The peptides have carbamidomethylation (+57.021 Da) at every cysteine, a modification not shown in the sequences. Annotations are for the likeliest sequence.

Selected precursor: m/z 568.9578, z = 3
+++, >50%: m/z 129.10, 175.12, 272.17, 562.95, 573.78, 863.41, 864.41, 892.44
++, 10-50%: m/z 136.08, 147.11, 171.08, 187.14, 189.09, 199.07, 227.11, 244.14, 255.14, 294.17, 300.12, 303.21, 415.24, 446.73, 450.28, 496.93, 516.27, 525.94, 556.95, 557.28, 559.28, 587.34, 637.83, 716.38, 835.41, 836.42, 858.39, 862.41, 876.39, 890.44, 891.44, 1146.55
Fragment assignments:
ion	m/z
y1 +R	175.12
y2 +K	303.21
y3 +F	450.28
y4 +H	587.34
y4^2	294.17
y5 +E	716.38
y6^2 +L	415.24
y8^2 +SD	516.27
y9 +D	1146.55
y9^2	573.78
y10^2 +K	637.83
y12^3 +TL	496.93
y13^3 +S	525.94
b8	876.39
b2-H2O	199.07
b3-H2O	300.12
b8-H2O	858.39
a2	189.09
parent-H2O^3	562.95
Top candidate: ESTLKDSDLEHFKR
Conf.: confident
Modified residues: none | Formula: C73H117N21O26 | Precursor mass error: +2.2 ppm | Explained intensity: 43% | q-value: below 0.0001 | Neutral mass: 1703.852 Da | Order not shown by the fragments: T3-L4, S7-D8

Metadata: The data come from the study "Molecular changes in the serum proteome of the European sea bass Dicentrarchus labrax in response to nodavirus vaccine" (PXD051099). Material from Dicentrarchus labrax was analysed. The study characterises the serum proteome of European sea bass by shotgun proteomics and compares serum from fish vaccinated against red-spotted grouper nervous necrosis nodavirus (RGNNV) with serum from unvaccinated fish. Sample details: material: blood serum. Proteolysis was carried out with trypsin. Measured on Orbitrap Exploris 480.